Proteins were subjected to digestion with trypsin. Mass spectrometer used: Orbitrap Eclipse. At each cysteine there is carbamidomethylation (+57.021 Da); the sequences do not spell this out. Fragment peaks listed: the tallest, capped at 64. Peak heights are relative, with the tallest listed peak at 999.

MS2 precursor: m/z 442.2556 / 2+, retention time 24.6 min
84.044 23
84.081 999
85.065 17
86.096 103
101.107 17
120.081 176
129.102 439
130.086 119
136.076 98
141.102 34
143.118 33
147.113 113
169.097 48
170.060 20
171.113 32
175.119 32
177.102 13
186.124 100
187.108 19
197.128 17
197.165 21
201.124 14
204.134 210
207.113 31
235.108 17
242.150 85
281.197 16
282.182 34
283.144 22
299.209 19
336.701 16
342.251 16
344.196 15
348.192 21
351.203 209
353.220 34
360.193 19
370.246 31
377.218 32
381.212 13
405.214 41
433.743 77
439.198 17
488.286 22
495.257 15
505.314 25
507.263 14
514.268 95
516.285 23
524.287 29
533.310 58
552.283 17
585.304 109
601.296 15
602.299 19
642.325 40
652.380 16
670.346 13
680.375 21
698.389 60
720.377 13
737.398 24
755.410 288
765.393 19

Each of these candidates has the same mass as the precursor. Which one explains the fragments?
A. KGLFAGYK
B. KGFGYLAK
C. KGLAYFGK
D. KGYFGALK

Which one? C, KGLAYFGK.

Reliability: 99%
Peak labels: immonium K-NH3 (84.081) | immonium L/I (86.096) | a_1 (101.107) | immonium F (120.081) | y_1-H2O (129.102) | y_1-NH3 (130.086) | immonium Y (136.076) | int. GL-CO (143.118) | y_1 (147.113) | b_2-NH3 (169.097) | int. GL (171.113) | b_2 (186.124) | y_2-NH3 (187.108) | y_2 (204.134) | int. AY-CO (207.113) | int. AY (235.108) | int. GLA (242.150) | b_3-H2O (281.197) | b_3-NH3 (282.182) | b_3 (299.209) | a_4 (342.251) | int. LAY (348.192) | y_3 (351.203) | b_4-NH3 (353.220) | b_4 (370.246) | int. GLAY (405.214) | prec-NH3++ (433.743) | int. AYFG (439.198) | a_5 (505.314) | y_4 (514.268) | b_5-NH3 (516.285) | b_5 (533.310) | y_5 (585.304) | a_6 (652.380) | b_6 (680.375) | y_6 (698.389) | b_7-NH3 (720.377) | b_7 (737.398) | y_7 (755.410)